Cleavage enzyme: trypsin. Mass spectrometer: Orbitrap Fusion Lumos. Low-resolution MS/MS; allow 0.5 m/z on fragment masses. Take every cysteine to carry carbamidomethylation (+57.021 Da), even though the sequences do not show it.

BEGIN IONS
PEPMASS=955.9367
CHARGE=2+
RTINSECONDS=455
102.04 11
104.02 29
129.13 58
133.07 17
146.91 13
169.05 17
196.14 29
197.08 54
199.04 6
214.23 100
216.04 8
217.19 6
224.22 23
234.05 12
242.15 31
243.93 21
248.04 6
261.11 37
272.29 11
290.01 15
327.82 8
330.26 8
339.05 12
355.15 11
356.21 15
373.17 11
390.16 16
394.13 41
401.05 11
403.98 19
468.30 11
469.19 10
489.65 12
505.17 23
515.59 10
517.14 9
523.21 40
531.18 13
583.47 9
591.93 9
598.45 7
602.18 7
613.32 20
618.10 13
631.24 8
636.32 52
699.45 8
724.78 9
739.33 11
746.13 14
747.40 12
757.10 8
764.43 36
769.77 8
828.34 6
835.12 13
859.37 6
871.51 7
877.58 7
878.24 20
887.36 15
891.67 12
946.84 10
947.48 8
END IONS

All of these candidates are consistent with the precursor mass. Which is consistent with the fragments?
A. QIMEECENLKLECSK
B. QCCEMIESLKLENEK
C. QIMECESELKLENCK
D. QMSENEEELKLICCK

Option A: QIMEECENLKLECSK. b and y ions matched to peaks: 13 for A, 4 for B, 9 for C and 2 for D.

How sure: 0.99
Annotated peaks:
  234.05 y2
  394.13 y3
  523.21 y4
  636.32 y5
  764.43 y6
  877.58 y7
  242.15 b2
  373.17 b3
  631.24 b5
  129.13 y1-H2O
  216.04 y2-H2O
  505.17 y4-H2O
  747.40 y6-NH3
  859.37 y7-H2O
  224.22 b2-H2O
  355.15 b3-H2O
  356.21 b3-NH3
  613.32 b5-H2O
  214.23 a2
  946.84 prec-H2O 2+
  104.02 immonium M